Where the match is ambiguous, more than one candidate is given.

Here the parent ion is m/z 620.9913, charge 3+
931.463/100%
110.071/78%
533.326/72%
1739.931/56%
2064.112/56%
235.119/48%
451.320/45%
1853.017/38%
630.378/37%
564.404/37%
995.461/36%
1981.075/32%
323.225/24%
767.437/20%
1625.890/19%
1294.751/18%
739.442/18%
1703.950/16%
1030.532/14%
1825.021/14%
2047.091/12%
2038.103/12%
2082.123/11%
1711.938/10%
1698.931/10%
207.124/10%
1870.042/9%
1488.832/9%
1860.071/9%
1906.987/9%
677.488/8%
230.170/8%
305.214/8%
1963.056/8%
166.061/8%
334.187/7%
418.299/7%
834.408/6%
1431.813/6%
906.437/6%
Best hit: [TMTpro]-IDPHVPNEM[Oxidation]LYGR 90%
Modifications: a TMTpro tag on the N-terminus and oxidation on M9 | Formula: C76[13C]7H130N20[15N]2O24S | Precursor mass error: -0.2 ppm | Cleavages seen: 5 of 12 | Order taken from the database: P6-R13
Assigned peaks:
* 995.46 = y8
* 418.30 = b1
* 533.33 = b2
* 630.38 = b3
* 767.44 = b4
* 834.41 = y7-CH4SO
* 931.46 = y8-CH4SO
* 1030.53 = y9-CH4SO
* 739.44 = a4
* 334.19 = internal-PHV
* 110.07 = imm. H
* 305.21 = intact tag

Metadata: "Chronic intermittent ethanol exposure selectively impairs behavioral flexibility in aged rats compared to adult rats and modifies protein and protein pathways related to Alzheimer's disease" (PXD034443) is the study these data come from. The sample was sourced from Rattus norvegicus. The sample: material: hippocampus; time: young adult (8 weeks old at start); tmt mix: ethanol gavage and water gavage rats; fraction: 23. Enzymatic digestion was performed using trypsin. Measurements were performed with Q Exactive HF as the instrument.